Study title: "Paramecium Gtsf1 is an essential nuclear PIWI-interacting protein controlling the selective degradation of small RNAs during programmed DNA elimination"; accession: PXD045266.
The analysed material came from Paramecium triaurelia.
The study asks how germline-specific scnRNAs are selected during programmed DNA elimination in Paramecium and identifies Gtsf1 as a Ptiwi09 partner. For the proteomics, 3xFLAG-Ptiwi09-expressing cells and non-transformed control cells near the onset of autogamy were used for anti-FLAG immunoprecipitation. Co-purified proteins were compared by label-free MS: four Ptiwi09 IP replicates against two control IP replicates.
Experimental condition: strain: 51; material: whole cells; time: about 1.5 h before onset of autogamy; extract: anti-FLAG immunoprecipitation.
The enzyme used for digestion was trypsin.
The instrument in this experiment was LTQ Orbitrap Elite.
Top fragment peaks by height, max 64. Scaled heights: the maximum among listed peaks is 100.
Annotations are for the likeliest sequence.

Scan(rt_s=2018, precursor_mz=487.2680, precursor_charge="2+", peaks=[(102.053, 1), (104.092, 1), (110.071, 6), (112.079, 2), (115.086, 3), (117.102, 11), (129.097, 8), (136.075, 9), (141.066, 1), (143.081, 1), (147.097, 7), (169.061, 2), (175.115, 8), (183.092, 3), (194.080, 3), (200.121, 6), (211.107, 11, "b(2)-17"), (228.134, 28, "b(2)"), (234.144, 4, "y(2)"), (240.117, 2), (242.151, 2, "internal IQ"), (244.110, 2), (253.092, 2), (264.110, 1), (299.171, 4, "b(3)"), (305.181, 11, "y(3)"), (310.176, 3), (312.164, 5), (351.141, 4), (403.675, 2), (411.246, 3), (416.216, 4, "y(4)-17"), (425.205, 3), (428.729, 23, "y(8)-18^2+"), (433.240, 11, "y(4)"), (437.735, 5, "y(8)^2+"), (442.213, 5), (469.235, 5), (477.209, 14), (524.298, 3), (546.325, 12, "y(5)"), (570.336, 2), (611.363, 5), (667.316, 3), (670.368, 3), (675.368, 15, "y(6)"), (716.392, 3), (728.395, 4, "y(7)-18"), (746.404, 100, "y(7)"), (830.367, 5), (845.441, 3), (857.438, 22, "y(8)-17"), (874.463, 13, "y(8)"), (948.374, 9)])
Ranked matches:
  VQAEIQASK - secure, 99%
Mods: none
Precursor mass error: -2.6 ppm
Explained intensity: 62%
Precursor neutral mass: 972.521 Da
Stretches of unproven order: S8-K9